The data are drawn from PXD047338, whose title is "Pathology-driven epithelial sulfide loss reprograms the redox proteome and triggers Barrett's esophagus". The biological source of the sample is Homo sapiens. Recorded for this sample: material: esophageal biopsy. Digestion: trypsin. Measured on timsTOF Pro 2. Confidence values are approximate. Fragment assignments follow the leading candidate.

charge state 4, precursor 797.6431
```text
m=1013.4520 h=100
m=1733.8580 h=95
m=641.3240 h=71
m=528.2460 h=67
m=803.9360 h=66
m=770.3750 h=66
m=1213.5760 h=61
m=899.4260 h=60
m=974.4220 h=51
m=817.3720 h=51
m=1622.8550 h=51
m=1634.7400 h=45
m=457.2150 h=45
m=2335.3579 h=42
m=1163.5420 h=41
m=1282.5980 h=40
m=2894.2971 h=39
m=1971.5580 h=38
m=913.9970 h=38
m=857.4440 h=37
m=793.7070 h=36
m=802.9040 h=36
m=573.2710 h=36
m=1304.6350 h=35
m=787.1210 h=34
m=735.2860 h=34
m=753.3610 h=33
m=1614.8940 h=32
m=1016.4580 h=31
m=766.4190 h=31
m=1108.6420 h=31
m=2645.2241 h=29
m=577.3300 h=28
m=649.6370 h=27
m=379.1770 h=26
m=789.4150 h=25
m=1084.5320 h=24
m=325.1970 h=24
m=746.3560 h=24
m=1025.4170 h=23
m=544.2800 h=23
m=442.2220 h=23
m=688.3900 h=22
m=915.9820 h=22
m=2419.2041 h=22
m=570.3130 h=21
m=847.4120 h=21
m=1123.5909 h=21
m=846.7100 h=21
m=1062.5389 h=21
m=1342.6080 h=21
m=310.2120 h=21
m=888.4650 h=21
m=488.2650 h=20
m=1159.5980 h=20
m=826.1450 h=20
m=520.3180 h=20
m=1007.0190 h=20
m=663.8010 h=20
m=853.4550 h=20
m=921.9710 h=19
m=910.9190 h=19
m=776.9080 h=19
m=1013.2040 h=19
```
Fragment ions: 457.2150 y(3) +YM[Oxidation]K; 528.2460 y(4) +A; 641.3240 y(5) +L; 770.3750 y(6) +E; 899.4260 y(7) +E; 1013.4520 y(8) +N; 1213.5760 y(10) +SL; 1342.6080 y(11) +E; 570.3130 b(5); 802.9040 b(14)^2; 577.3300 y(5)-CH4SO; 753.3610 y(6)-NH3; 1062.5389 y(9)-CH4SO; 853.4550 b(8)-H2O
Top hit: VLDELTLSKTDLEM[Oxidation]QIESLNEELAYM[Oxidation]K, 90%
PTMs: oxidation on M14 and oxidation on M26 | Elemental formula: C137H227N31O51S2 | Theoretical neutral mass: 3186.5564 Da | Precursor mass error: -4.1 ppm | Matched intensity: 30% | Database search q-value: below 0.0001 | Protein: Keratin, type I cytoskeletal 13 (KRT13, P13646) | Protein's organism: Homo sapiens | Neutral mass: 3186.543 Da | Residues whose order the peaks leave open: V1-L5, T6-M14, Q15-I16, S18-L19, Y25-K27